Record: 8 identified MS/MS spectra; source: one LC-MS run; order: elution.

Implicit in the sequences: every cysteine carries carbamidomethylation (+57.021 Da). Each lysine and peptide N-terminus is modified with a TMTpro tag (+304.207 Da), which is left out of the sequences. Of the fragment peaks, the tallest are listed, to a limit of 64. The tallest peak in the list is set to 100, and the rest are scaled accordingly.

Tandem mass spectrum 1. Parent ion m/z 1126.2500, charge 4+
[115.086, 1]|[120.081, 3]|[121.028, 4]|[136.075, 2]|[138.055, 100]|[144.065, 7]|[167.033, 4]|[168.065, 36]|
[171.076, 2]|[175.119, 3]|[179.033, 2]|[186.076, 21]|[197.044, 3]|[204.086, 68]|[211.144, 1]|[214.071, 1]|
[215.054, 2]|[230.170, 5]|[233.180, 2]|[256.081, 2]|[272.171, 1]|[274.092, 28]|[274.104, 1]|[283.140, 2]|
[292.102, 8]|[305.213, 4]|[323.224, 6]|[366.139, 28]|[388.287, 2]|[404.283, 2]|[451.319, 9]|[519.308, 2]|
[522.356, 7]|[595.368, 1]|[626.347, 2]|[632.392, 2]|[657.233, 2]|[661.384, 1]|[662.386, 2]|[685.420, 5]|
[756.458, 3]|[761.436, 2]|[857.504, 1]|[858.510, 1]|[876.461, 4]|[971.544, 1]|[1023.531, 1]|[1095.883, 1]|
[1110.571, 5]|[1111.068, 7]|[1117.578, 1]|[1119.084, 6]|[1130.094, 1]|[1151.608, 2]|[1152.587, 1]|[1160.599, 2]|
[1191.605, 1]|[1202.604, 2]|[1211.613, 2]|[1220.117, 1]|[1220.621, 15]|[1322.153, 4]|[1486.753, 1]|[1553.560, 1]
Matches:
1) VDLEDFENNTAYAK plus an N-glycan near 2264 Da; its composition is open, taking the precursor as the M+1 isotope peak 0.90
Annotated peaks: {"120.081": "imm F", "136.075": "imm Y", "138.055": "HexNAc fragment oxonium", "144.065": "HexNAc fragment oxonium", "168.065": "HexNAc-2H2O oxonium", "186.076": "HexNAc-H2O oxonium", "204.086": "HexNAc oxonium", "305.213": "whole tag", "366.139": "HexHexNAc oxonium", "404.283": "b(1)", "451.319": "y(1)", "519.308": "b(2)", "522.356": "y(2)", "632.392": "b(3)", "685.420": "y(3)", "756.458": "y(4)", "761.436": "b(4)", "857.504": "y(5)", "858.510": "y(5) isotope", "876.461": "b(5)", "971.544": "y(6)", "1023.531": "b(6)", "1119.084": "Y0^2", "1220.621": "Y1^2", "1322.153": "Y2^2"}

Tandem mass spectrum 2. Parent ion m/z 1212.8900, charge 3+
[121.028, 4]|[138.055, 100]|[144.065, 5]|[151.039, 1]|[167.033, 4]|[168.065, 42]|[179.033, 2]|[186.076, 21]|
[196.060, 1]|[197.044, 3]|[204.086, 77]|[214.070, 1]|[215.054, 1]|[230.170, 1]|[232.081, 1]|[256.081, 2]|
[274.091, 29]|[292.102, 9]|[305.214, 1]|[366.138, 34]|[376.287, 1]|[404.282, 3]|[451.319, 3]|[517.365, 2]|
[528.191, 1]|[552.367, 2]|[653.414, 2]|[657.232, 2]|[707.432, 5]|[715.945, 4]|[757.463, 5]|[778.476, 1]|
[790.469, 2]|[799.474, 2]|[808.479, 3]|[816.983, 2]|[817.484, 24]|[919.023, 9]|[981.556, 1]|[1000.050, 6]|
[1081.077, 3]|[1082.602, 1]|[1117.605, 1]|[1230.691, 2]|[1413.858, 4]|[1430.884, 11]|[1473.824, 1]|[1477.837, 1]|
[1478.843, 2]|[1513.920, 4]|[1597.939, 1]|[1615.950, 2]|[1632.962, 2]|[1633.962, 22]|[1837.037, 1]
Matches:
1) VLN[Glycan:HexNAc4Hex5NeuAc2]FTTK with an M+1 precursor 0.90
Modified residues: an N-glycan of composition HexNAc4Hex5NeuAc2 on N3; Formula: C138[13C]14H249N17[15N]4O78; Explained intensity: 87%; Residues whose order the peaks leave open: N3-F4
Annotated peaks: {"138.055": "HexNAc fragment oxonium", "144.065": "HexNAc fragment oxonium", "168.065": "HexNAc-2H2O oxonium", "186.076": "HexNAc-H2O oxonium", "204.086": "HexNAc oxonium", "274.091": "NeuAc-H2O oxonium", "292.102": "NeuAc oxonium", "305.214": "whole tag", "366.138": "HexHexNAc oxonium", "376.287": "a(1)", "404.282": "b(1)", "451.319": "y(1)", "517.365": "b(2)", "528.191": "Hex2HexNAc oxonium", "552.367": "y(2)", "653.414": "y(3)", "657.232": "HexHexNAcNeuAc oxonium", "715.945": "Y0^2", "778.476": "b(4)", "817.484": "Y1^2", "919.023": "Y2^2", "1000.050": "Y3^2", "1081.077": "Y4^2", "1430.884": "Y0", "1633.962": "Y1", "1837.037": "Y2"}

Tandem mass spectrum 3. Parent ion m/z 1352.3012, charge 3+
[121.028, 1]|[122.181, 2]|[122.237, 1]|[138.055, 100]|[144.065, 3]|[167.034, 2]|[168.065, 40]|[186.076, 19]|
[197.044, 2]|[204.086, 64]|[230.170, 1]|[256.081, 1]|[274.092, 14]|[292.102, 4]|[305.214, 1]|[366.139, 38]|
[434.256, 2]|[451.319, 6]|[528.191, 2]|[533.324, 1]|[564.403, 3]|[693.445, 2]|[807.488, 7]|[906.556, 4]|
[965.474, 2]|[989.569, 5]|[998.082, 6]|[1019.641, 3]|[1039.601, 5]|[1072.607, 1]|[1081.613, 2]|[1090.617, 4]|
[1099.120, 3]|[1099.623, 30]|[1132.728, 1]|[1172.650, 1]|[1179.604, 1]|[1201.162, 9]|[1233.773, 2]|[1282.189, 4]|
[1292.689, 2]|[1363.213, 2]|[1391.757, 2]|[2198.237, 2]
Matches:
1) EVN[Glycan:HexNAc4Hex5Fuc1NeuAc1]DTLLVNELK 0.90
Modified residues: an N-glycan of composition HexNAc4Hex5Fuc1NeuAc1 on N3; Formula: C155[13C]14H282N22[15N]4O85; Precursor error: -1.9 ppm; Explained intensity: 91%; Residues whose order the peaks leave open: N3-D4
Annotated peaks: {"138.055": "HexNAc fragment oxonium", "144.065": "HexNAc fragment oxonium", "168.065": "HexNAc-2H2O oxonium", "186.076": "HexNAc-H2O oxonium", "204.086": "HexNAc oxonium", "274.092": "NeuAc-H2O oxonium", "292.102": "NeuAc oxonium", "305.214": "whole tag", "366.139": "HexHexNAc oxonium", "434.256": "b(1)", "451.319": "y(1)", "528.191": "Hex2HexNAc oxonium", "533.324": "b(2)", "564.403": "y(2)", "693.445": "y(3)", "807.488": "y(4)", "906.556": "y(5)", "998.082": "Y0^2", "1019.641": "y(6)", "1099.623": "Y1^2", "1132.728": "y(7)", "1172.650": "Y1+Fuc^2", "1201.162": "Y2^2", "1233.773": "y(8)", "1282.189": "Y3^2", "1363.213": "Y4^2", "2198.237": "Y1"}

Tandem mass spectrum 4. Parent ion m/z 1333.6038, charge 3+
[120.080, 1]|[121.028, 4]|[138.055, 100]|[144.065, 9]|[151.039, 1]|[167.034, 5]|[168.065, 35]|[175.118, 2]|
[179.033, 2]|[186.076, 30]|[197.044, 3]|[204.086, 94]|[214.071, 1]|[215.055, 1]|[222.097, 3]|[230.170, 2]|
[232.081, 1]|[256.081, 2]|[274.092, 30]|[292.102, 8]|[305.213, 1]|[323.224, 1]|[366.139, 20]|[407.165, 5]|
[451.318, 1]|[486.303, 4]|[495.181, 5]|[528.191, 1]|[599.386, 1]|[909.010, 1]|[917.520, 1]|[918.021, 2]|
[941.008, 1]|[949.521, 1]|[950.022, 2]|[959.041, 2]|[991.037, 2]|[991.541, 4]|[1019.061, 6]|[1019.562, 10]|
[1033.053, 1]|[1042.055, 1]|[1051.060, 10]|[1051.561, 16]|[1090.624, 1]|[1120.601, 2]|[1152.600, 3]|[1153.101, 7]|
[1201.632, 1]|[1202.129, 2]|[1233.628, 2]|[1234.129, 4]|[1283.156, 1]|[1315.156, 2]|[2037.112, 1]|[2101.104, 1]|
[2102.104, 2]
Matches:
1) M[Oxidation]IENGSLSFLPTLR, glycosylated (about 2101 Da of glycan, composition uncertain) 0.90
Annotated peaks: {"120.080": "imm F", "138.055": "HexNAc fragment oxonium", "144.065": "HexNAc fragment oxonium", "168.065": "HexNAc-2H2O oxonium", "175.118": "y(1)", "186.076": "HexNAc-H2O oxonium", "204.086": "HexNAc oxonium", "274.092": "NeuAc-H2O oxonium", "292.102": "NeuAc oxonium", "305.213": "whole tag", "366.139": "HexHexNAc oxonium", "486.303": "y(4)", "528.191": "Hex2HexNAc oxonium", "599.386": "y(5)", "949.521": "Y0^2", "950.022": "Y0^2 isotope", "1051.060": "Y1^2", "1051.561": "Y1^2 isotope", "1090.624": "y(10)", "1233.628": "Y3^2", "1234.129": "Y3^2 isotope", "2101.104": "Y1", "2102.104": "Y1 isotope"}

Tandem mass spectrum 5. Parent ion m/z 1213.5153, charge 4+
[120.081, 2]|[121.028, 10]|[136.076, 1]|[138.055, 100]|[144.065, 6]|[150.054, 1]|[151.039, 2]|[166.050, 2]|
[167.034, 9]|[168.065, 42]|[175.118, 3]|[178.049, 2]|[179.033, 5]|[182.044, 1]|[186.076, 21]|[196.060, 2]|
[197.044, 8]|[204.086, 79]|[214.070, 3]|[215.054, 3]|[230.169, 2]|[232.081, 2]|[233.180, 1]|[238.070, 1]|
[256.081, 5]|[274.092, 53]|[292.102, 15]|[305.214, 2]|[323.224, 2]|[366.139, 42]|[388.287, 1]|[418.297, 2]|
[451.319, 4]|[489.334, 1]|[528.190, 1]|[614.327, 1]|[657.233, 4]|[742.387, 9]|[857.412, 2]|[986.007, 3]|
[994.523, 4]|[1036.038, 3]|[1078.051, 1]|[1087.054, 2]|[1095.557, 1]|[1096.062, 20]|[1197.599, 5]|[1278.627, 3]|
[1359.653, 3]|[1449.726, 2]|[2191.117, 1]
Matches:
1) LAN[Glycan:HexNAc5Hex6NeuAc3]LTQGEDQYYLR with an M+2 precursor 0.90
Modified residues: an N-glycan of composition HexNAc5Hex6NeuAc3 on N3; Formula: C191[13C]7H315N29[15N]2O107; Explained intensity: 84%; Residues whose order the peaks leave open: N3-E8, Y11-L13
Annotated peaks: {"136.076": "imm Y", "138.055": "HexNAc fragment oxonium", "144.065": "HexNAc fragment oxonium", "168.065": "HexNAc-2H2O oxonium", "175.118": "y(1)", "186.076": "HexNAc-H2O oxonium", "204.086": "HexNAc oxonium", "274.092": "NeuAc-H2O oxonium", "292.102": "NeuAc oxonium", "305.214": "whole tag", "366.139": "HexHexNAc oxonium", "418.297": "b(1)", "489.334": "b(2)", "528.190": "Hex2HexNAc oxonium", "614.327": "y(4)", "657.233": "HexHexNAcNeuAc oxonium", "742.387": "y(5)", "857.412": "y(6)", "994.523": "Y0^2", "1096.062": "Y1^2", "1197.599": "Y2^2", "1278.627": "Y3^2", "1359.653": "Y4^2", "2191.117": "Y1"}

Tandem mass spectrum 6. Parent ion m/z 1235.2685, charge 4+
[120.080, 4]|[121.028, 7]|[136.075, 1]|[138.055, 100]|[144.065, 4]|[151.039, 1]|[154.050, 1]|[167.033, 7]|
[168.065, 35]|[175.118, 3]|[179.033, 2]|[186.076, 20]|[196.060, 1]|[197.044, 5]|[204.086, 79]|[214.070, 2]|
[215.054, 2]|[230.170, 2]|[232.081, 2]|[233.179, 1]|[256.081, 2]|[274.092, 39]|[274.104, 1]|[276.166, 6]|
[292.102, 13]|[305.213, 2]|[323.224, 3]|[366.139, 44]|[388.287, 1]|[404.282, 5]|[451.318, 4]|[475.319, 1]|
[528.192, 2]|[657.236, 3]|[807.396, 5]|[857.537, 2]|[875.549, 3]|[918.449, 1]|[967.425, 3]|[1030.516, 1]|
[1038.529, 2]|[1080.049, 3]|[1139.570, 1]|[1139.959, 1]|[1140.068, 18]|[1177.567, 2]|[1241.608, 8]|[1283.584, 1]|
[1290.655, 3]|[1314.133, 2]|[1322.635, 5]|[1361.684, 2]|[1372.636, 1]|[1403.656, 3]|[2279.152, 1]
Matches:
1) VCQDCPLLAPLN[Glycan:HexNAc5Hex6NeuAc3]DTR with an M+1 precursor 0.90
Modified residues: an N-glycan of composition HexNAc5Hex6NeuAc3 on N12; Formula: C190[13C]7H323N31[15N]2O107S2; Explained intensity: 85%; Residues whose order the peaks leave open: C2-D4, P6-L7, P10-D13
Annotated peaks: {"138.055": "HexNAc fragment oxonium", "144.065": "HexNAc fragment oxonium", "168.065": "HexNAc-2H2O oxonium", "175.118": "y(1)", "186.076": "HexNAc-H2O oxonium", "204.086": "HexNAc oxonium", "274.092": "NeuAc-H2O oxonium", "276.166": "y(2)", "292.102": "NeuAc oxonium", "305.213": "whole tag", "366.139": "HexHexNAc oxonium", "404.282": "b(1)", "528.192": "Hex2HexNAc oxonium", "657.236": "HexHexNAcNeuAc oxonium", "807.396": "b(4)", "967.425": "b(5)", "1038.529": "Y0^2", "1140.068": "Y1^2", "1177.567": "b(7)", "1241.608": "Y2^2", "1290.655": "b(8)", "1322.635": "Y3^2", "1361.684": "b(9)", "1403.656": "Y4^2"}

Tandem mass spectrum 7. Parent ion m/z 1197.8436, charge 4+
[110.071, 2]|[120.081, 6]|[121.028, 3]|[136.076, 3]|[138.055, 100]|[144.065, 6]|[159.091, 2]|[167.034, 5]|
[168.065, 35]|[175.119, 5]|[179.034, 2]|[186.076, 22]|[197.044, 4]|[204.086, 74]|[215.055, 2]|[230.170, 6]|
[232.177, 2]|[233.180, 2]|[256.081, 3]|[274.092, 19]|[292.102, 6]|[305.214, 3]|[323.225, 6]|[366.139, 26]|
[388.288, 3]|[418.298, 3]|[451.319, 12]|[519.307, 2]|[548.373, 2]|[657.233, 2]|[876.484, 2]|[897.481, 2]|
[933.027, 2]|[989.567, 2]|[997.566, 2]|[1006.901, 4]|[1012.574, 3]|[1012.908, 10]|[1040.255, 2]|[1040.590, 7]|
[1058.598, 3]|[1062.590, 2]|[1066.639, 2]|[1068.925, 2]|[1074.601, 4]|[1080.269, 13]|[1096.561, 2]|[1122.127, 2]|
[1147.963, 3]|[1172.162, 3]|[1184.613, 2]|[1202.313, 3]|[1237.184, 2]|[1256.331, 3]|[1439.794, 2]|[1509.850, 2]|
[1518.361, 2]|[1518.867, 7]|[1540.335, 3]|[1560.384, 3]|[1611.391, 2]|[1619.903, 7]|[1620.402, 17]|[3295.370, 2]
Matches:
1) VDKDLQSLEDILHQVEN[Glycan:HexNAc4Hex4NeuAc1]K with an M+1 precursor 0.90
Modified residues: an N-glycan of composition HexNAc4Hex4NeuAc1 on N17; Formula: C182[13C]21H335N33[15N]6O90; Explained intensity: 75%; Residues whose order the peaks leave open: V1-D2, K3-D4, L5-D10, H13-Q14, V15-N17
Annotated peaks: {"110.071": "imm H", "138.055": "HexNAc fragment oxonium", "144.065": "HexNAc fragment oxonium", "168.065": "HexNAc-2H2O oxonium", "186.076": "HexNAc-H2O oxonium", "204.086": "HexNAc oxonium", "274.092": "NeuAc-H2O oxonium", "292.102": "NeuAc oxonium", "305.214": "whole tag", "366.139": "HexHexNAc oxonium", "451.319": "y(1)", "519.307": "b(2)", "657.233": "HexHexNAcNeuAc oxonium", "876.484": "b(10)^2", "933.027": "b(11)^2", "989.567": "b(12)^2", "1012.574": "Y0^3", "1012.908": "Y0^3 isotope", "1058.598": "y(6)", "1066.639": "b(4)", "1080.269": "Y1^3", "1122.127": "b(14)^2", "1147.963": "Y2^3", "1518.361": "Y0^2", "1518.867": "Y0^2 isotope", "1619.903": "b(9)-NH3"}

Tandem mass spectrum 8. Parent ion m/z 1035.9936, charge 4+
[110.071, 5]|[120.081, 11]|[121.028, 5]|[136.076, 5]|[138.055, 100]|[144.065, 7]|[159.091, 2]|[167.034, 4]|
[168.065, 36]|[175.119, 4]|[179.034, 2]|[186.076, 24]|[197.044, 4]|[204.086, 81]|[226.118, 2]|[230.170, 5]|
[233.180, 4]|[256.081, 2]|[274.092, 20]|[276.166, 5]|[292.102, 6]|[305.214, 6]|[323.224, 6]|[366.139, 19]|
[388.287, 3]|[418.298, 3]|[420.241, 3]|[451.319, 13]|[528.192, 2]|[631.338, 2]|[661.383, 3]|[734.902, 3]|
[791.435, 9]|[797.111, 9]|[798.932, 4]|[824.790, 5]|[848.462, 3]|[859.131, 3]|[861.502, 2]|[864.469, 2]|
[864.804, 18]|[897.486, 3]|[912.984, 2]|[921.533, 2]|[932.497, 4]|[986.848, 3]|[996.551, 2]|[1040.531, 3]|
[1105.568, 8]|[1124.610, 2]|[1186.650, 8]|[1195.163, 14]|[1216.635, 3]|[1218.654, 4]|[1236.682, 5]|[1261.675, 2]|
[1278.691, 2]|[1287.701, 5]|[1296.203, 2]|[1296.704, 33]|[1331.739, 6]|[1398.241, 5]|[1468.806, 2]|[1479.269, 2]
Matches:
1) DLQSLEDILHQVENK plus an N-glycan near 1752 Da; its composition is open 0.90
Annotated peaks: {"110.071": "imm H", "138.055": "HexNAc fragment oxonium", "144.065": "HexNAc fragment oxonium", "168.065": "HexNAc-2H2O oxonium", "186.076": "HexNAc-H2O oxonium", "204.086": "HexNAc oxonium", "274.092": "NeuAc-H2O oxonium", "292.102": "NeuAc oxonium", "305.214": "whole tag", "366.139": "HexHexNAc oxonium", "420.241": "b(1)", "451.319": "y(1)", "528.192": "Hex2HexNAc oxonium", "661.383": "b(3)", "734.902": "b(10)^2", "797.111": "Y0^3", "798.932": "b(11)^2", "848.462": "b(12)^2", "861.502": "b(5)", "864.804": "Y1^3", "912.984": "b(13)^2", "921.533": "y(5)", "932.497": "Y2^3", "1040.531": "Y4^3", "1105.568": "b(7)", "1195.163": "Y0^2", "1218.654": "b(8)", "1296.704": "Y1^2", "1331.739": "b(9)", "1398.241": "Y2^2", "1468.806": "b(10)", "1479.269": "Y3^2"}

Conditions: The sample was prepared from Homo sapiens. The sample was digested using trypsin. Fragmentation: HCD; instrument: Orbitrap Exploris 480.